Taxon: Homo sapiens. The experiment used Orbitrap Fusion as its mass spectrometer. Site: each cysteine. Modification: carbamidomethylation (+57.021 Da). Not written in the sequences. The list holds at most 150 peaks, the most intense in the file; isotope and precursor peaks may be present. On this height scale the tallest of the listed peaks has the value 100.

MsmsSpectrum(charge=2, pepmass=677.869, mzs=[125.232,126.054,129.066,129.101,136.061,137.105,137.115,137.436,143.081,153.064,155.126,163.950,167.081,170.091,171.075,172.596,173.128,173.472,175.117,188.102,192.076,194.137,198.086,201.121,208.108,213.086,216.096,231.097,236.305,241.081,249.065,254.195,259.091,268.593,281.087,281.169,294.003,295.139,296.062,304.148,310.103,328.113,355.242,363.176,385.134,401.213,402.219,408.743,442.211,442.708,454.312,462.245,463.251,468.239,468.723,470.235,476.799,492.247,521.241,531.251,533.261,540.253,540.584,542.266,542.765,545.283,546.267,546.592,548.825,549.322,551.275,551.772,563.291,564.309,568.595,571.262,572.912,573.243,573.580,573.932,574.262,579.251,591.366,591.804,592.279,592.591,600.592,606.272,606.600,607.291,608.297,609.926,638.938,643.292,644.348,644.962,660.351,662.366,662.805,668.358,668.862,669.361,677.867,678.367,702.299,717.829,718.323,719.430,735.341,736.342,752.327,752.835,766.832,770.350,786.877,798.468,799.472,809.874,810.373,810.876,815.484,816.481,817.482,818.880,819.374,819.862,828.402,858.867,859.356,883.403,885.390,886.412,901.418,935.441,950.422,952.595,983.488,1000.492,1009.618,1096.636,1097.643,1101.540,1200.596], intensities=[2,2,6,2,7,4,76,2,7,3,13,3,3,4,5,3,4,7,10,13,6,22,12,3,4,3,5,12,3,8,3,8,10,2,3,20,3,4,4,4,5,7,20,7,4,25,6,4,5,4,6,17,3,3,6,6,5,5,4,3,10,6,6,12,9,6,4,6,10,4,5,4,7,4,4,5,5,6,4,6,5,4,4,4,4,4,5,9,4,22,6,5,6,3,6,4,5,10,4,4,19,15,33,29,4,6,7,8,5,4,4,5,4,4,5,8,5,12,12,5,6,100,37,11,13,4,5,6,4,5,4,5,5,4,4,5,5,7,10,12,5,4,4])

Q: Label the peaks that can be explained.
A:
155.13 → y1
254.20 → y2
355.24 → y3
454.31 → y4
591.37 → y5
719.43 → y7
816.48 → y8
408.74 → y8^2+
952.60 → y9
476.80 → y9^2+
1009.62 → y10
1096.64 → y11
548.83 → y11^2+
259.09 → b2
901.42 → b9
1000.49 → b10
1101.54 → b11
551.28 → b11^2+
1200.60 → b12
137.12 → y1-H2O
798.47 → y8-H2O
241.08 → b2-H2O
328.11 → b3-H2O
385.13 → b4-H2O
521.24 → b5-H2O
883.40 → b9-H2O
442.21 → b9-H2O^2+
542.27 → b11-H2O^2+
591.80 → b12-H2O^2+
231.10 → a2
668.86 → p-H2O^2+
677.87 → p^2+
281.17 → internal SGK(+8)
363.18 → internal PGAH
462.25 → internal PGAHV
563.29 → internal PGAHVT
442.71 → b9-H2O^2+ M+1
463.25 → internal PGAHV M+1
542.77 → b11-H2O^2+ M+1
549.32 → y11^2+ M+1
551.77 → b11^2+ M+1
669.36 → p-H2O^2+ M+1
678.37 → p^2+ M+1
799.47 → y8-H2O M+1
817.48 → y8 M+1
1097.64 → y11 M+1

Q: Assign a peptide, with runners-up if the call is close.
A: EESGK(+8)PGAHVTVK(+8)
Confidence: high

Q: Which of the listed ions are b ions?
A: b2, b9, b10, b11 and b12.

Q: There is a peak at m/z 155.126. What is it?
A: m/z 155.126 is assigned as y1, that is, the last residue (K), charge 1+.

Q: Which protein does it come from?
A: Heterogeneous nuclear ribonucleoproteins A2/B1 (HNRNPA2B1, P22626), residues 100 to 112.

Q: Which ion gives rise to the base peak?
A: The signal at m/z 816.481 is annotated y8: the last 8 residues (PGAHVTVK), charge 1+.